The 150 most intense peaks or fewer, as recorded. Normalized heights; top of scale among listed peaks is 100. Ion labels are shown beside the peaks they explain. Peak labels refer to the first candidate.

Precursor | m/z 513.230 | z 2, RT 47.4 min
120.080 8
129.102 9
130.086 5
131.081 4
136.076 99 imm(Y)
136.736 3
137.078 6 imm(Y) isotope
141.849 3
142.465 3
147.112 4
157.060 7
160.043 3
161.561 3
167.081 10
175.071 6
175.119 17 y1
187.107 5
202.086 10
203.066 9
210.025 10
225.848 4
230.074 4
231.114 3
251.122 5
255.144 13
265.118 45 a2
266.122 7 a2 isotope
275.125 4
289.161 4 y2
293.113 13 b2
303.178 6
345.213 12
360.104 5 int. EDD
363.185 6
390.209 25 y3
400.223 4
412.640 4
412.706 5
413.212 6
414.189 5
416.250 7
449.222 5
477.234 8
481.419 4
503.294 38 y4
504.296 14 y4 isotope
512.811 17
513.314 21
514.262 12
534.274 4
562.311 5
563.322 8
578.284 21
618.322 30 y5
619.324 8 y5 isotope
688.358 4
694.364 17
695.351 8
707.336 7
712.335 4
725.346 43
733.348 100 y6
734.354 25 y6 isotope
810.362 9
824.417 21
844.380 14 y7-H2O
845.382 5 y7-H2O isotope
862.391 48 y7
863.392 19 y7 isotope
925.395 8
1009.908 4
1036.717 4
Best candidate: YEDDITNR
ID confidence: 99%
Mods: none
Chemical formula: C42H64N12O18
Calculated monoisotopic mass: 1024.4462 Da
Explained intensity: 55%
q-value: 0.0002
Protein match: Intermembrane lipid transfer protein VPS13A (VPS13A, Q96RL7)
Location: 162-169
Organism: Homo sapiens
Neutral mass: 1024.445 Da
Further peaks fit a co-eluting peptide: SDVFTNSEK/2 at m/z 513.74, with 147.112 y1; 203.066 b2; 363.185 y3; 477.234 y4; 725.346 y6; 824.417 y7

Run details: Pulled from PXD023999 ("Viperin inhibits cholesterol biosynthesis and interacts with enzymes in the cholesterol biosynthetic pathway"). The analysed material came from Homo sapiens. Recorded for this sample: strain: HEK293T; material: cells; genotype: 3x-FLAG empty vector; treatment: anti-FLAG pull-down; extract: anti-FLAG immunoprecipitation. Protein cleavage by trypsin. Run on Orbitrap Fusion, fragmented with HCD.